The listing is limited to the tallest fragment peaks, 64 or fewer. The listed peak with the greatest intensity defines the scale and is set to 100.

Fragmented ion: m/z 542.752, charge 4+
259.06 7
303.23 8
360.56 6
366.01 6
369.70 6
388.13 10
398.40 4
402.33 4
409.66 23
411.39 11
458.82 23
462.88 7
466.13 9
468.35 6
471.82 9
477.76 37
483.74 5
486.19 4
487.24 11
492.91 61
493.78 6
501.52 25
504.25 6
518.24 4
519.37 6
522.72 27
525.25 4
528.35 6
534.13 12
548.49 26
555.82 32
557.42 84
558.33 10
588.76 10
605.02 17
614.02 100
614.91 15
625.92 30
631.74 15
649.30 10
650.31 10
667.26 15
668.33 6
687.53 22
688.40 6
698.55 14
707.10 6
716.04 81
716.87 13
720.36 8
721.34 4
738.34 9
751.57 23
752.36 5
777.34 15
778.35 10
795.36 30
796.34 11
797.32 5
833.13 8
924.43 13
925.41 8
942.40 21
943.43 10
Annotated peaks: b2-NH3 = 259.06, y5^2 = 303.23, b3-NH3 = 388.13, y10^3 = 409.66, y7^2 = 411.39, y11^3 = 458.82, y4 = 468.35, y12^3 = 477.76, b4-H2O = 486.19, b4-NH3 = 487.24, y8^2 = 492.91, y13^3 = 501.52, b4 = 504.25, b9-H2O^2 = 519.37, b9^2 = 528.35, y14^3 = 555.82, y9^2 = 557.42, y15^3 = 588.76, y10^2 = 614.02, y16^3 = 631.74, b5-H2O = 649.30, b5 = 667.26, b5 iso1 = 668.33, y11^2 = 687.53, y12^2 = 716.04, y6 = 720.36, b6 = 738.34, y13^2 = 751.57, b7-H2O = 777.34, b7 = 795.36, b7 iso1 = 796.34, y14^2 = 833.13, b8-H2O = 924.43, b8 = 942.40, b8 iso1 = 943.43
Proposed sequence: QM(ox)EVYAGFLEYTDHHVGR, probability 99%
PTMs: oxidation on M2
Theoretical neutral mass: 2166.9793 Da
Share of listed intensity explained: 73%
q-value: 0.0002
Species: Mycobacterium tuberculosis

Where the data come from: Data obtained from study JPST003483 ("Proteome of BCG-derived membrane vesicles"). This one is from Mycobacterium tuberculosis variant bovis BCG. Conditions of this sample: strain: BCG; material: membrane vesicles; extract: SDS-PAGE in-gel tryptic digest. The proteins had been digested by trypsin. The experiment used LTQ Orbitrap Velos Pro as its mass spectrometer. Fragments were measured at unit resolution, so match them within 0.5 m/z.